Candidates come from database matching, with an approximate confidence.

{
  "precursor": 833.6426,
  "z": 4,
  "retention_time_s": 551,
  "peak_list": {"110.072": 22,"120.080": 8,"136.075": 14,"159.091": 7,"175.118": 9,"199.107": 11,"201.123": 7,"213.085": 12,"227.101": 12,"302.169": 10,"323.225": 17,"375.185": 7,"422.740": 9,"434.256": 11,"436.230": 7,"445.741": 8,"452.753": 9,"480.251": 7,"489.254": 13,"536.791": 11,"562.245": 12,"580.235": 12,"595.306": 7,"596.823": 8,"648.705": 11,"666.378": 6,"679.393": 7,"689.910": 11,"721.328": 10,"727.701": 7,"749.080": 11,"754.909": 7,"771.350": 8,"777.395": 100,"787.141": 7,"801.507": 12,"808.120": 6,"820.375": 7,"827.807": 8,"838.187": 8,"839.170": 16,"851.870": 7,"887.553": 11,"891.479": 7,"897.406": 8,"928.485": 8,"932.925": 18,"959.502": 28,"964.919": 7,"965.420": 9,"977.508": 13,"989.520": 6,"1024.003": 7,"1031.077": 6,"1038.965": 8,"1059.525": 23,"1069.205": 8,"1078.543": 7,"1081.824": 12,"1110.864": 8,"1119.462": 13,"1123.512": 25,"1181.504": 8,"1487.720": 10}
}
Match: [+304.2071]-ELDDISLTPDPEPTHEDPNYLM[+15.9949]ANER (confidence 90%)
Modified residues: a TMTpro tag on the N-terminus and oxidation on M22
Molecular formula: C136[13C]7H220N34[15N]2O53S
Error: -3.3 ppm
Explained intensity: 39%
Backbone bonds with an ion: 8 of 25
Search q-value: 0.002
Source protein: Protein RUFY3 (RUFY3, Q7L099)
Residues: 44-69
Organism: Homo sapiens
Precursor neutral mass: 3330.541 Da
Annotated peaks: b4+ = 777.395 | b6-H2O+ = 959.502 | y9+ = 1123.512 | immonium H = 110.072 | y16-CH4SO++ = 932.925 | immonium Y = 136.075 | b6+ = 977.508 | int(PTHED) = 580.235 | b1+ = 434.256 | int(SLT) = 302.169 | y1+ = 175.118 | y16++ 13C = 965.420 | y6++ = 375.185 | y14++ = 851.870 | y16++ = 964.919

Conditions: Source organism: Homo sapiens. Sample details: run type: fraction series; material: spinal cord tissue; extract: high-pH reversed-phase peptide fraction; fraction: 28. Cleavage enzyme: trypsin. Instrument: Orbitrap Astral; fragmentation: HCD.